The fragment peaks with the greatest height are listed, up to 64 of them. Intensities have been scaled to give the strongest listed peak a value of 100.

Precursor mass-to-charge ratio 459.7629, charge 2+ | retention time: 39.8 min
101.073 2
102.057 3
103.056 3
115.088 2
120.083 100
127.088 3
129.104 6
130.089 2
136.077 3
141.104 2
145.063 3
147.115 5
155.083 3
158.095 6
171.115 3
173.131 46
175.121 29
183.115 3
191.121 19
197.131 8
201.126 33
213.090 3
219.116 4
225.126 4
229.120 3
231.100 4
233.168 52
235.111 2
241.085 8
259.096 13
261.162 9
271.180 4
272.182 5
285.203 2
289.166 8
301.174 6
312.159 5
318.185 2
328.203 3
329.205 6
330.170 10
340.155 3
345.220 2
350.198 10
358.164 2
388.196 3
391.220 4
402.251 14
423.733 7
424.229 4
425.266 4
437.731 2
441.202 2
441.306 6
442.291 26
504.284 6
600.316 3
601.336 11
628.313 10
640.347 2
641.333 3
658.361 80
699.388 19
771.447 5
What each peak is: 102.057 immonium E | 120.083 immonium F | 127.088 int(GP-CO) | 155.083 int(GP) | 158.095 y1-NH3 | 171.115 int(IG) | 173.131 int(SI-CO) | 175.121 y1 | 183.115 int(SI-H2O) | 201.126 int(SI) | 233.168 a2 | 261.162 b2 | 301.174 y5++ | 312.159 int(SIE-H2O) | 318.185 b3 | 330.170 int(SIE) | 504.284 y4 | 601.336 y5 | 640.347 y6-H2O | 641.333 y6-NH3 | 658.361 y6 | 771.447 y7
Rank 1: FIGPSIER
P(correct): 99%
Alternative assignments: none
Matched intensity: 63%; Bonds covered: 5 of 7; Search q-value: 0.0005; Observed mass: 917.511 Da; Residues whose order the peaks leave open: S5-E7

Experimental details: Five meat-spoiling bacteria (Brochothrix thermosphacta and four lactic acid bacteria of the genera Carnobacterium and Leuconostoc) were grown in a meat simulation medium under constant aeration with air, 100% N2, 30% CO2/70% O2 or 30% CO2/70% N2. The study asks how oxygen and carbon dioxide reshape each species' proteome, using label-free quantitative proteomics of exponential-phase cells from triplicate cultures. Conditions of this sample: material: bacterial cells; medium: meat simulation medium; time: exponential growth phase. Digest: trypsin. Fragmentation: HCD; instrument: Q Exactive HF-X.